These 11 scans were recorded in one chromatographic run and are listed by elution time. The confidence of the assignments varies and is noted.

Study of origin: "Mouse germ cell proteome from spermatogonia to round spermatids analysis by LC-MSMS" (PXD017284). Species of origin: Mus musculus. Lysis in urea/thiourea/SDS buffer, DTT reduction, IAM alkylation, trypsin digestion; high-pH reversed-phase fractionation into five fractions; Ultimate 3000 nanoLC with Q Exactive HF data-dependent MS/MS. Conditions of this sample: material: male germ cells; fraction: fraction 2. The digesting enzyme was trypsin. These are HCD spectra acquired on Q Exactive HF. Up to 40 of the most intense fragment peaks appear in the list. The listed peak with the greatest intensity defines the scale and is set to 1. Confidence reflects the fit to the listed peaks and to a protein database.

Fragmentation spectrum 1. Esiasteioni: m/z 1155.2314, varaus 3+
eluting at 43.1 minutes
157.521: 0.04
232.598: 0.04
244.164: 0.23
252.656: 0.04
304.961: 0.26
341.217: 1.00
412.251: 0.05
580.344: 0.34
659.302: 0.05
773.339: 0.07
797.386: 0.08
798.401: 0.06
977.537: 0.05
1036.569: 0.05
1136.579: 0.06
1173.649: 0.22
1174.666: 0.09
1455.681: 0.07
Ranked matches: {"GSIDREDGSFQGPTGNQHIYQPVGKPDPAAPPK selected as M+3": "60%"}
Neutral mass: 3462.672 Da (M+3 peak)
Marked peaks:
m/z 244.164: y2
m/z 341.217: y3
m/z 412.251: y4
m/z 580.344: y6
m/z 977.537: y10
m/z 1173.649: y12
m/z 773.339: b7

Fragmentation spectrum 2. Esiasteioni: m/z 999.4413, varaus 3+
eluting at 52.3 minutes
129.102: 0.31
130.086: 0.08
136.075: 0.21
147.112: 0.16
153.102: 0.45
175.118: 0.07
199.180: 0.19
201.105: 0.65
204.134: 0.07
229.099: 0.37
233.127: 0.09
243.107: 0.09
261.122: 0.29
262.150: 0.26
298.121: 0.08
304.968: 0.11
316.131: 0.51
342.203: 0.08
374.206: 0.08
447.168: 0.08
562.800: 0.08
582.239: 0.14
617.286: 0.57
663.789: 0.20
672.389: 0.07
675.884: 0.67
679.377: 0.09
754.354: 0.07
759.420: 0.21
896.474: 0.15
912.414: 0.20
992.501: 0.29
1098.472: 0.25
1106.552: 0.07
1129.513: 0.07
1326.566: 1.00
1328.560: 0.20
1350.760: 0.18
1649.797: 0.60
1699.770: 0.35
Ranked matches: {"PMSMYETGSGQKPYLPMGEASHPEESR": "90%"}
Precursor mass error: -4.3 ppm; Neutral mass: 2995.302 Da
Marked peaks:
m/z 175.118: y1
m/z 262.150: y2
m/z 617.286: y5
m/z 754.354: y6
m/z 912.414: y8
m/z 1098.472: y10
m/z 1326.566: y12
m/z 663.789: y12++
m/z 1699.770: y15
m/z 1129.513: y21++
m/z 229.099: b2
m/z 316.131: b3
m/z 447.168: b4
m/z 298.121: b3-H2O
m/z 201.105: a2
m/z 233.127: int(PY-CO)
m/z 261.122: int(PY)
m/z 374.206: int(PYL)
m/z 136.075: imm Y

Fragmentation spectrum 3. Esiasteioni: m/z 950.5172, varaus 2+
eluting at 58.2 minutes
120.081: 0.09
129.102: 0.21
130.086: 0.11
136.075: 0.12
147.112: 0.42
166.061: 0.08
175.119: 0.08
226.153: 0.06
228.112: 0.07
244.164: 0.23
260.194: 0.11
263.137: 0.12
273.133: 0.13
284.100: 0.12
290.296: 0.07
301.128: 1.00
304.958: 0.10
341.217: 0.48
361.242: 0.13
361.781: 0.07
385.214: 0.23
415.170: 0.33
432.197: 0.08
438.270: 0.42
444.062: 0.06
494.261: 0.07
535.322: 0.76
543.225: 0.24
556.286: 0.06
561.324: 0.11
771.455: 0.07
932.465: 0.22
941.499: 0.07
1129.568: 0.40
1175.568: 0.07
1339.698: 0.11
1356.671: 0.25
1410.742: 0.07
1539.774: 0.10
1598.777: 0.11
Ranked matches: {"RIDGAVISESTPIAETIK": "90%"}
Precursor mass error: -6.0 ppm; Neutral mass: 1899.020 Da
Marked peaks:
m/z 147.112: y1
m/z 260.194: y2
m/z 361.242: y3
m/z 561.324: y5
m/z 771.455: y7
m/z 385.214: b3
m/z 941.499: b9
m/z 1129.568: b11
m/z 1339.698: b13
m/z 1410.742: b14
m/z 1539.774: b15
m/z 129.102: y1-H2O
m/z 130.086: y1-NH3
m/z 556.286: b11-H2O++
m/z 341.217: int(GAVI)

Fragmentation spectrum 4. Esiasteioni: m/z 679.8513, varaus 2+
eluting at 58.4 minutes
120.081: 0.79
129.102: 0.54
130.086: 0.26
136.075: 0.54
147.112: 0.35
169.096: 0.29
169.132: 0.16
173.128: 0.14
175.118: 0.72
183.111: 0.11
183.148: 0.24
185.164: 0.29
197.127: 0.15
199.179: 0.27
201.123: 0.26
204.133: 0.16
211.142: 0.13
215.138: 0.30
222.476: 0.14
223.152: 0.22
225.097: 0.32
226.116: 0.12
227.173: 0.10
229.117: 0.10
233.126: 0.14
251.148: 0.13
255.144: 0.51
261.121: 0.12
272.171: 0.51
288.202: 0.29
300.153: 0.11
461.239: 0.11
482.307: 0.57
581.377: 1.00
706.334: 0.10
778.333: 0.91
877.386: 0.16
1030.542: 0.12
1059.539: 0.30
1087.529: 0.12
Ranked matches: no confident match
Neutral mass: 1357.688 Da

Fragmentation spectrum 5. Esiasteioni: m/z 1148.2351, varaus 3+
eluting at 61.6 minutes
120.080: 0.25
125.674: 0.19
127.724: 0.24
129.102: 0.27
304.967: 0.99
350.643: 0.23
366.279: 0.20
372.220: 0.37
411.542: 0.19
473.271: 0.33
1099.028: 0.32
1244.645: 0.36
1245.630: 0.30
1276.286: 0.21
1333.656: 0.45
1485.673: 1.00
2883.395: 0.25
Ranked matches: {"ESSSSKPVVFPVPPPDDLTQPSSQSSTSVTPQK selected as M+2": "60%"}
Neutral mass: 3441.683 Da (M+2 peak)
Marked peaks:
m/z 372.220: y3
m/z 473.271: y4
m/z 1333.656: y13
m/z 1099.028: y21++
m/z 1244.645: b12
m/z 129.102: y1-H2O
m/z 120.080: imm F

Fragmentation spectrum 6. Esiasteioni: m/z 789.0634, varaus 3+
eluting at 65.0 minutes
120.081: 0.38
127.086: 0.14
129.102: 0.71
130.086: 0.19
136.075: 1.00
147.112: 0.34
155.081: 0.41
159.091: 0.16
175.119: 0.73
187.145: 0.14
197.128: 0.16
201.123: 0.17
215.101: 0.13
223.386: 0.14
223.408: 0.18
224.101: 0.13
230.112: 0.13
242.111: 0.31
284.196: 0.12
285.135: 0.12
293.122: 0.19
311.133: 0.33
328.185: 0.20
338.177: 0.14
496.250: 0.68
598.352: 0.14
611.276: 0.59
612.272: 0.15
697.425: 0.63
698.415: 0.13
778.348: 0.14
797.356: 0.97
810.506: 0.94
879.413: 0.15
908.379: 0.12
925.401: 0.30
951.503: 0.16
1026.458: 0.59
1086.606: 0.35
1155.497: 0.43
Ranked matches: {"KVEGALVLPGSSAETQWDASYR selected as M+1": "99%"}
Neutral mass: 2364.168 Da (M+1 peak)
Marked peaks:
m/z 175.119: y1
m/z 338.177: y2
m/z 496.250: y4
m/z 611.276: y5
m/z 797.356: y6
m/z 925.401: y7
m/z 1026.458: y8
m/z 1155.497: y9
m/z 598.352: b6
m/z 697.425: b7
m/z 810.506: b8
m/z 908.379: y7-NH3
m/z 127.086: int(PG-CO)
m/z 155.081: int(PG)
m/z 224.101: int(PGS-H2O)
m/z 230.112: int(TQ)
m/z 242.111: int(PGS)
m/z 284.196: int(ALV)
m/z 136.075: imm Y
m/z 159.091: imm W

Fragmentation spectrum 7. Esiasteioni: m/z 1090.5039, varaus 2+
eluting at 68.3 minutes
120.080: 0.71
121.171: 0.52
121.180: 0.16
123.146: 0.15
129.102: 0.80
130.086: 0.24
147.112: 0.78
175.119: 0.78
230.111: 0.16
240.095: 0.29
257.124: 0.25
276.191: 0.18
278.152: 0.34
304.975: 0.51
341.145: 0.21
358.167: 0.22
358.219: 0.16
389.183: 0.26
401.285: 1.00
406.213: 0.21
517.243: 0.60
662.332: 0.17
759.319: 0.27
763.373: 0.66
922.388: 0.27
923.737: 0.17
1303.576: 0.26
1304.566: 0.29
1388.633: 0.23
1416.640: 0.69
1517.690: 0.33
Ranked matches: {"TRDQEEYFSFITQQQMK selected as M+1": "99%"}
Neutral mass: 2178.993 Da (M+1 peak)
Marked peaks:
m/z 147.112: y1
m/z 278.152: y2
m/z 406.213: y3
m/z 662.332: y5
m/z 763.373: y6
m/z 759.319: b6
m/z 922.388: b7
m/z 1303.576: b10
m/z 1416.640: b11
m/z 1517.690: b12
m/z 129.102: y1-H2O
m/z 130.086: y1-NH3
m/z 389.183: y3-NH3
m/z 517.243: y4-NH3
m/z 230.111: int(TQ)
m/z 257.124: int(QQ)
m/z 120.080: imm F

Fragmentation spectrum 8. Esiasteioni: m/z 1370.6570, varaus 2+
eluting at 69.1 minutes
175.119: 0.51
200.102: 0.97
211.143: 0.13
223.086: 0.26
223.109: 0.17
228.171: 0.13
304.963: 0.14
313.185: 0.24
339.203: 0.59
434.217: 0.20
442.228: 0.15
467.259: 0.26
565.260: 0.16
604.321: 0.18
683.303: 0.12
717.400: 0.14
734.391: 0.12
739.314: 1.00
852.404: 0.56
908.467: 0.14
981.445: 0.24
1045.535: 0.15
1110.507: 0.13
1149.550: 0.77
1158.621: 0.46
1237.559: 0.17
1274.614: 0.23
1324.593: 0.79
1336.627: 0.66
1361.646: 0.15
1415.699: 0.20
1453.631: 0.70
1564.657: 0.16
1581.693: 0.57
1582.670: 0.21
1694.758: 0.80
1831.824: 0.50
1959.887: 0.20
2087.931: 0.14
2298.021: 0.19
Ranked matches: {"AQLEPLQQHLQESQQEISSMQMR selected as M+1": "99%"}
Neutral mass: 2739.299 Da (M+1 peak)
Marked peaks:
m/z 175.119: y1
m/z 434.217: y3
m/z 565.260: y4
m/z 739.314: y6
m/z 852.404: y7
m/z 981.445: y8
m/z 1237.559: y10
m/z 1324.593: y11
m/z 1453.631: y12
m/z 1581.693: y13
m/z 1694.758: y14
m/z 1831.824: y15
m/z 1959.887: y16
m/z 2087.931: y17
m/z 1149.550: y19++
m/z 200.102: b2
m/z 313.185: b3
m/z 442.228: b4
m/z 908.467: b8
m/z 1045.535: b9
m/z 1158.621: b10
m/z 1564.657: y13-NH3
m/z 1361.646: precursor-NH3++
m/z 211.143: int(PL)
m/z 339.203: int(PLQ)
m/z 467.259: int(PLQQ)
m/z 604.321: int(PLQQH)
m/z 717.400: int(PLQQHL)

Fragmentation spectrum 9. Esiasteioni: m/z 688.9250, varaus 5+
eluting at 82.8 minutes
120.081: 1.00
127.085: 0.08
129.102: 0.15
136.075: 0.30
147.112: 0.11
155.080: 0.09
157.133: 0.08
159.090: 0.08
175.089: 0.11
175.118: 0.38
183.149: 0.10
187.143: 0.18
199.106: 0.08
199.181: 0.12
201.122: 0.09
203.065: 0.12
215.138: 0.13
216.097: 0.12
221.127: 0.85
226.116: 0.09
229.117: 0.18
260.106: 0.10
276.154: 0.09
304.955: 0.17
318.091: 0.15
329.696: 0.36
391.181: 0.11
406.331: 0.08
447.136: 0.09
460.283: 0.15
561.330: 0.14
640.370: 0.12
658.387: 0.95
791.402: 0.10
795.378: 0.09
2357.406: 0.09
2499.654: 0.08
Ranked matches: {"SDDELLDDFFHDQSTATSQAGTLSSIPTALTR selected as M+1": "60%"}
Neutral mass: 3439.589 Da (M+1 peak)
Marked peaks:
m/z 175.118: y1
m/z 460.283: y4
m/z 561.330: y5
m/z 658.387: y6
m/z 329.696: y6++
m/z 203.065: b2
m/z 318.091: b3
m/z 447.136: b4
m/z 640.370: y6-H2O
m/z 187.143: int(TL-CO)
m/z 199.106: int(PT)
m/z 201.122: int(LS)
m/z 215.138: int(TL)
m/z 216.097: int(QS)
m/z 229.117: int(LD)
m/z 120.081: imm F

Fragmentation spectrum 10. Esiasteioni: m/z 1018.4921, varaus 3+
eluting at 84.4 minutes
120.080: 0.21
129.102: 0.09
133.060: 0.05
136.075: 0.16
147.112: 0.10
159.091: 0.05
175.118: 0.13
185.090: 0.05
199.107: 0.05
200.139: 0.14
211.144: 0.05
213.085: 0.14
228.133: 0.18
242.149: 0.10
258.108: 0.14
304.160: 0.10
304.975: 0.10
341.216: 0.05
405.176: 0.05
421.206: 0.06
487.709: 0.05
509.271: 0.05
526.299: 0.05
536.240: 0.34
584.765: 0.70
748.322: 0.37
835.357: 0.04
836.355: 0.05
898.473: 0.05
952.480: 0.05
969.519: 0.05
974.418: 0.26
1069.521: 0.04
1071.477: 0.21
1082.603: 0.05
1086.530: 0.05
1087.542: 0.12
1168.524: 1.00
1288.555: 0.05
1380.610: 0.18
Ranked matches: {"NLQGLLQMAITAGSQEP(ox)DPPPEPMSEER selected as M+2": "50%", "NLQGLLQM(ox)AITAGSQEPDPPPEPMSEER selected as M+2": "35%"}
Neutral mass: 3052.454 Da (M+2 peak)
Marked peaks (top candidate):
m/z 175.118: y1
m/z 304.160: y2
m/z 748.322: y6
m/z 974.418: y8
m/z 487.709: y8++
m/z 1071.477: y9
m/z 536.240: y9++
m/z 1168.524: y10
m/z 584.765: y10++
m/z 228.133: b2
m/z 526.299: b5
m/z 898.473: b8
m/z 969.519: b9
m/z 1082.603: b10
m/z 509.271: b5-NH3
m/z 952.480: b9-NH3
m/z 200.139: a2
m/z 185.090: int(DP-CO)
m/z 213.085: int(DP)
m/z 242.149: int(LQ)
m/z 258.108: int(QE)
m/z 421.206: int(PPPE)

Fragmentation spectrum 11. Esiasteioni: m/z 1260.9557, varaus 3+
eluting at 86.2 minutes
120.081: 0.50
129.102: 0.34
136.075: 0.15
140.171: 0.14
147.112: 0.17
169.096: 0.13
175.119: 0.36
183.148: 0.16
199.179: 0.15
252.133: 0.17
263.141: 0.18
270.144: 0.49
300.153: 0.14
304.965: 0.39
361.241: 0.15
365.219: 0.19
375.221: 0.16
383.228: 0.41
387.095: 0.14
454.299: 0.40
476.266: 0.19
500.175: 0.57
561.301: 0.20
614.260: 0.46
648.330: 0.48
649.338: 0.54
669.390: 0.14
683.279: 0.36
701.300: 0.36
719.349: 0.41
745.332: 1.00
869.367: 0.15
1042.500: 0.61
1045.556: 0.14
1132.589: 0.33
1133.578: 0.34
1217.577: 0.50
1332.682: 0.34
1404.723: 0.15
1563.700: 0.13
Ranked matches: {"KADDSEVPSLPLGLTGAFEDTSFASLSNLVNEN(deam)TLK": "85%"}
Precursor mass error: -4.7 ppm; Neutral mass: 3779.845 Da
Marked peaks:
m/z 147.112: y1
m/z 361.241: y3
m/z 476.266: y4
m/z 719.349: y6
m/z 1045.556: y9
m/z 1132.589: y10
m/z 1332.682: y12
m/z 745.332: b7
m/z 1042.500: b10
m/z 129.102: y1-H2O
m/z 1404.723: b14-H2O
m/z 120.081: imm F